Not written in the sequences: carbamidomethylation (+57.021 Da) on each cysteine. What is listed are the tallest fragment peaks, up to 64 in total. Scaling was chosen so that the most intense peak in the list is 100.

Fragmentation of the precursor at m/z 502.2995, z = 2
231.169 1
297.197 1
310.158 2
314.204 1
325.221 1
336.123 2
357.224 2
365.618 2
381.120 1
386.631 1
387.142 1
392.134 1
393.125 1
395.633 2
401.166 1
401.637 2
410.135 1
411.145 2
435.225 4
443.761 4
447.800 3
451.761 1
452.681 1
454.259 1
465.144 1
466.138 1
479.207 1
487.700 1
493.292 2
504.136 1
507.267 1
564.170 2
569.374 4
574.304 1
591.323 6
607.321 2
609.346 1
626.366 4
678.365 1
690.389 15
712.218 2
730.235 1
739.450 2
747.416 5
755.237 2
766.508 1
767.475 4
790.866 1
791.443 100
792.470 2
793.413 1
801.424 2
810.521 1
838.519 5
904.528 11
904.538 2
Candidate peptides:
#1 VITVRPTAF (almost certain)
Formula: C47H78N12O12; Precursor error: -1.8 ppm; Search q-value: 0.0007; Protein: Electron transfer flavoprotein subunit alpha (CCNA_00763, A0A0H3C7R1); Residues: 144-152; Protein's organism: Caulobacter vibrioides; Cleavage: one end was not made by the enzyme
Annotated peaks:
- b3+, 314.204
- internal TVR, 357.224
- y4+, 435.225
- y8-H2O++, 443.761
- prec-H2O++, 493.292
- b5+, 569.374
- y5-NH3+, 574.304
- y5+, 591.323
- y6+, 690.389
- b7+, 767.475
- y7+, 791.443
- a8+, 810.521
- b8+, 838.519
- y8+, 904.528

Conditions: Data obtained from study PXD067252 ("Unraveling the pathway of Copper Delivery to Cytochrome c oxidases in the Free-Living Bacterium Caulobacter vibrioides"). Origin (species): Caulobacter vibrioides NA1000. Sample conditions: strain: NA1000; material: whole cells. The protease used was trypsin. The instrument in this experiment was timsTOF Pro.